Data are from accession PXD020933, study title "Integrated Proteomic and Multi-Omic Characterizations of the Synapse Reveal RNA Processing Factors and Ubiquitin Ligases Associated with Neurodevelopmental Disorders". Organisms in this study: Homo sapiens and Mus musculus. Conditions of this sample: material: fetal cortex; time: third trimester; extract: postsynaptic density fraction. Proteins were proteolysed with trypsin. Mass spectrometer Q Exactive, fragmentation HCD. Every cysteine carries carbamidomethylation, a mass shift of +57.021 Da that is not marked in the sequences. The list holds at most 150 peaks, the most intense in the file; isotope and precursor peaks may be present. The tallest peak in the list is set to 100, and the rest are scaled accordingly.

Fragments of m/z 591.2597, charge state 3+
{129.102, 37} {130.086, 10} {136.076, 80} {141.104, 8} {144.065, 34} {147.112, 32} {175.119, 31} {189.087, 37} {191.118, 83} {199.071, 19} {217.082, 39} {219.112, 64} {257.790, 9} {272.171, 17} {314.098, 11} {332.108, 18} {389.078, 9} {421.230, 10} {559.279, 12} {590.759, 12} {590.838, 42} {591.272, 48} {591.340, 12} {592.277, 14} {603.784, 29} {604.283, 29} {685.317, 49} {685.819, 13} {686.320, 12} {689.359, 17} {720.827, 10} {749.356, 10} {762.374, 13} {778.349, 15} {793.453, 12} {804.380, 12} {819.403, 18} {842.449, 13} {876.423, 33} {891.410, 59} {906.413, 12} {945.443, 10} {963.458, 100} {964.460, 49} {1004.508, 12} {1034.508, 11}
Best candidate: DTDAYSDLSDGEKEAR
Confidence: confident
Other contenders: none close
Modifications: none; Calculated monoisotopic mass: 1770.7544 Da; Error: +1.6 ppm; Backbone bonds with an ion: 9 of 15; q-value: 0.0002
Labelled peaks: 175.119 y1, 689.359 y6, 804.380 y7, 891.410 y8, 1004.508 y9, 603.784 y11^2, 685.317 y12^2, 720.827 y13^2, 778.349 y14^2, 217.082 b2, 332.108 b3, 199.071 b2-H2O, 314.098 b3-H2O, 189.087 a2, 136.076 imm. Y, 604.283 y11^2 isotope, 685.819 y12^2 isotope, 686.320 y12^2 2nd isotope